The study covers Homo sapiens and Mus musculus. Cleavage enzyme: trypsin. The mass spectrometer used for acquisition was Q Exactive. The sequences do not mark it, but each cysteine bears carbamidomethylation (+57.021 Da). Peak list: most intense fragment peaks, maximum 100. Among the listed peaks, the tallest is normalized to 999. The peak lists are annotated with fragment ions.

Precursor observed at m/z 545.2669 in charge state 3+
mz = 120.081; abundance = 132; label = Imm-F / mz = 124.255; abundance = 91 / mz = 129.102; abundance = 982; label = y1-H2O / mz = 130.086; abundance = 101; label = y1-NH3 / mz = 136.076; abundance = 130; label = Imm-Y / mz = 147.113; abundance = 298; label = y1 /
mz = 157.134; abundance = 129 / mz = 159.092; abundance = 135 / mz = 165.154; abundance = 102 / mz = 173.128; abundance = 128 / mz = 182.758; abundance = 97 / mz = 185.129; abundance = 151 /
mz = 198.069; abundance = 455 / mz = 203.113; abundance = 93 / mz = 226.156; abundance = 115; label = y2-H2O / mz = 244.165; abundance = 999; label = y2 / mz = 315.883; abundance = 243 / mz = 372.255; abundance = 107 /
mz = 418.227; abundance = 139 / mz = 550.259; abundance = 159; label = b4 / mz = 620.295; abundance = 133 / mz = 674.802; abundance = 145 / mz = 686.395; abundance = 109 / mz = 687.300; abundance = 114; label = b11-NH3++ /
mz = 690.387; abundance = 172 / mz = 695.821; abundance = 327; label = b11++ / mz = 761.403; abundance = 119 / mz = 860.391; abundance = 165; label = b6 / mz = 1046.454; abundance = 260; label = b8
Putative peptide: TYREYFGEKTDPK
Confidence: 90%
Formula: C74H108N18O24; Calculated mass: 1632.7784 Da; Precursor mass error: +0.3 ppm; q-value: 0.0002; From protein: Large ribosomal subunit protein mL38 (MRPL38, Q96DV4); Residues: 73-85; Protein's organism: Homo sapiens; Measured neutral mass: 1632.779 Da; Order not fixed by the main ion series: T1-E4, Y5-F6, G7-E8, K9-D11